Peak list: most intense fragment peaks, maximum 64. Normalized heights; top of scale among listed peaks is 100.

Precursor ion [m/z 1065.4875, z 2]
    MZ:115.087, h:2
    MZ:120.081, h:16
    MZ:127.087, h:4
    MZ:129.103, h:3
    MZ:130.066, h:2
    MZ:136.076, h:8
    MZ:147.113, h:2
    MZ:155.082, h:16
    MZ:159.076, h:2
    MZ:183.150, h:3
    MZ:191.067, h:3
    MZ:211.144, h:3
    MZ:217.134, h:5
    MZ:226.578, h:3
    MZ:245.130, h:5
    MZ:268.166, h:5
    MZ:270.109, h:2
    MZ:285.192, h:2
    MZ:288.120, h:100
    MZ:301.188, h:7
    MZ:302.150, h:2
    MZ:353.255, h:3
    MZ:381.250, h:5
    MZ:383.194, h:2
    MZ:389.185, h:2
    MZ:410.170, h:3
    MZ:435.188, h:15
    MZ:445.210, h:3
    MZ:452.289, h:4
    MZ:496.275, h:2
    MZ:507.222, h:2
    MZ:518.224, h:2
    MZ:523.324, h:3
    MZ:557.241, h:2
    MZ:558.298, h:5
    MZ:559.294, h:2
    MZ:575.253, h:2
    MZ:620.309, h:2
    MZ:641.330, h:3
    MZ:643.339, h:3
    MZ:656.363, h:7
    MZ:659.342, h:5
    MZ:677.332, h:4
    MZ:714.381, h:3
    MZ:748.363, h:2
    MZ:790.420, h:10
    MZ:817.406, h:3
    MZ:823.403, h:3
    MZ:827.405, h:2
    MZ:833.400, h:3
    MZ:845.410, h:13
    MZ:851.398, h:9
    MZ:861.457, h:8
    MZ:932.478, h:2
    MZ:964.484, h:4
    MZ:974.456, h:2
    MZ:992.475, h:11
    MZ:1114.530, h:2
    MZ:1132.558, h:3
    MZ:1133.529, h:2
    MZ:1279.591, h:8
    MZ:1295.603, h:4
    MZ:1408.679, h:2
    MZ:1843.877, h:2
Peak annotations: y2 +GD at 191.067; y3 +P at 288.120; y4 +F at 435.188; y12 at 1279.591; b8 at 851.398; b12 at 1295.603; b13 +L at 1408.679; y3-18 at 270.109; b11-18 at 1114.530; a8 at 823.403; internal GP-28 at 127.087; internal GP at 155.082; internal TG at 159.076; internal PF-28 at 217.134; internal PF at 245.130; internal LGP at 268.166; internal GPF at 302.150; internal GPFS at 389.185; internal PPSY at 445.210; internal PFSGE at 518.224; internal PPSYL at 558.298; internal PPSYLT at 659.342; immonium F at 120.081; immonium Y at 136.076
Possible peptides:
1) YLGPFSGEPPSYLTGEFPGD, 90%
Formula: C100H136N20O32
Calculated mass: 2128.9630 Da
Precursor error: -1.2 ppm
Bonds covered: 6 of 19
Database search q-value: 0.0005
Measured neutral mass: 2128.960 Da
Cleavage: one end was not made by the enzyme
Order taken from the database: Y1-E8, P9-Y12, T14-E16, G19-D20

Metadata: The sample material stems from Arabidopsis thaliana. Experimental condition: strain: Col-0; genotype: wild type; treatment: 15N metabolic labelling. The protease used was trypsin. Instrument: Orbitrap Exploris 240, HCD.